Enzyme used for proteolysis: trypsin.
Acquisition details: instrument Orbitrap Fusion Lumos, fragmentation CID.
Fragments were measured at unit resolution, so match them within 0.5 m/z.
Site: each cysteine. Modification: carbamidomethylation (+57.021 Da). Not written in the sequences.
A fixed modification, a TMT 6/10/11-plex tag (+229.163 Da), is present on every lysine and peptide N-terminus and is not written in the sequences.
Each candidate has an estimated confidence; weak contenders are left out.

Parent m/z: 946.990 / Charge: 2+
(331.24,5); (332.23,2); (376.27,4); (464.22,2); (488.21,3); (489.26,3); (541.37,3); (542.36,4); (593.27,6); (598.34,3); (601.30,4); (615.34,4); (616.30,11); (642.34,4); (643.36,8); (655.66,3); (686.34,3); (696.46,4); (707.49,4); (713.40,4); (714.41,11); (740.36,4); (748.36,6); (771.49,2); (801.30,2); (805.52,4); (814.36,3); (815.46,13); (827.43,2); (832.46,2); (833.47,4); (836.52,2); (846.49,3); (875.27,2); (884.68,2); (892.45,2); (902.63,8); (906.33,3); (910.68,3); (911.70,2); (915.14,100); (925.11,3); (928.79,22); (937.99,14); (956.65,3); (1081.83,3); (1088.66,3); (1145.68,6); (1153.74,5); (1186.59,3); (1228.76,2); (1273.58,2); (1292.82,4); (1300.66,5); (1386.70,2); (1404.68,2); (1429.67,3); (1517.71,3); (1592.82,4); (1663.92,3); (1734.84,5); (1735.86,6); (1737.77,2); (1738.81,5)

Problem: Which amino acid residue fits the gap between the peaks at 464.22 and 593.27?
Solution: They sit 129.05 apart, and that matches glutamate (E) (residue mass 129.04).

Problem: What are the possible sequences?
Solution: AYEFSETESMLK 0.99

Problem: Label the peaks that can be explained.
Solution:
376.27,y1
707.49,y4
836.52,y5
1153.74,y8
1300.66,y9
1429.67,y10
1592.82,y11
464.22,b2
593.27,b3
740.36,b4
827.43,b5
1186.59,b8
1273.58,b9
1404.68,b10
1517.71,b11
1386.70,b10-H2O
937.99,precursor-H2O^2

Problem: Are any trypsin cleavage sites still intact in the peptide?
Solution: No missed sites.

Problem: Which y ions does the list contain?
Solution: y1, y4, y5, y8, y9, y10 and y11.